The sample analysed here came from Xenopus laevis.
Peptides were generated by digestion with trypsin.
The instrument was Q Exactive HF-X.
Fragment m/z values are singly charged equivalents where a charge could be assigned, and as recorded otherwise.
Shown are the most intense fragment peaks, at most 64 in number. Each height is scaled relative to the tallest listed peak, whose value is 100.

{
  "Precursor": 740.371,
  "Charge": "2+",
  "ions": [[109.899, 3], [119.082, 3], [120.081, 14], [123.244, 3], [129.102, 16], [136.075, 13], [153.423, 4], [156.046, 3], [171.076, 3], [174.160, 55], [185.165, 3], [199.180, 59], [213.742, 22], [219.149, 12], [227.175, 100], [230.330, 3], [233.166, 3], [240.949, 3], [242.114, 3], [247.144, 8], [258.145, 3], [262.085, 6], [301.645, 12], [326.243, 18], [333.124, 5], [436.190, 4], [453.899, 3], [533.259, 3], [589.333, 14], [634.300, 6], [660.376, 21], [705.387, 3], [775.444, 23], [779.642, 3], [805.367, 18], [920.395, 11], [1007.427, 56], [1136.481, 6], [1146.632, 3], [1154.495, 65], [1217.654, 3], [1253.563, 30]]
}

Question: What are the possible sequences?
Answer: LLVFSDGNTQEEK (99%)

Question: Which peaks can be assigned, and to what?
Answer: b2+ (227.175); y10+ (1154.495); a2+ (199.180); y9+ (1007.427); y11+ (1253.563); y7+ (805.367); b3+ (326.243); y1-H2O+ (129.102); imm F (120.081); VF-CO internal (219.149); y8+ (920.395); VF internal (247.144); y5+ (634.300); y10-H2O+ (1136.481); y4+ (533.259); y2-H2O+ (258.145)